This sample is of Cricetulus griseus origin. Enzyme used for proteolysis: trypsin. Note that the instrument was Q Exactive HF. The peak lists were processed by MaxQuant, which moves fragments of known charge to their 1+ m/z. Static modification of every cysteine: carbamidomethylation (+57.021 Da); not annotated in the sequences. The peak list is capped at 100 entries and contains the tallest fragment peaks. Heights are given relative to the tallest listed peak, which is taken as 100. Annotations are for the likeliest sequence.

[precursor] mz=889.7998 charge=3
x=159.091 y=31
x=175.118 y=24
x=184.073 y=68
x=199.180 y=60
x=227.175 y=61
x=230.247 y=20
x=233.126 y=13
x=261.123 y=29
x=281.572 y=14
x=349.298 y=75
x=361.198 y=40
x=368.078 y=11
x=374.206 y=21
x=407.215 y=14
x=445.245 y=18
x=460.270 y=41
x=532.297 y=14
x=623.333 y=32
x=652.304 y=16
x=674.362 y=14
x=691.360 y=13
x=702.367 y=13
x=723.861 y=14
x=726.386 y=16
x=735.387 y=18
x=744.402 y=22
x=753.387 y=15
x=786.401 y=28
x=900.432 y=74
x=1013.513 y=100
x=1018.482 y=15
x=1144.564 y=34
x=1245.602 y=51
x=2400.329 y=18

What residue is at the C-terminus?
Arginine, symbol R.

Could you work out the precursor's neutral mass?
Neutral mass = 3 × (m/z − 1.00728) = 2666.378 Da.

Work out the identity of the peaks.
175.118 y1 +R, 361.198 y2 +W, 460.270 y3 +V, 623.333 y4 +Y, 786.401 y5 +Y, 900.432 y6 +N, 1013.513 y7 +L, 1144.564 y8 +M, 1245.602 y9 +T, 227.175 b2 +LL, 723.861 y11-NH3²⁺, 199.180 a2, 233.126 internal-YP-CO, 261.123 internal-YP, 374.206 internal-LYP, 445.245 internal-PYLA, 744.402 internal-PYLAWL, 159.091 imm(W)

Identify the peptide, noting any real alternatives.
{"LLYPYLAWLAFATMLNYYVWR": 0.99}

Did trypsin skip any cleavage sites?
None were missed.

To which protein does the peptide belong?
Translocator protein (Tspo, G3HXT9), residues 136 to 156.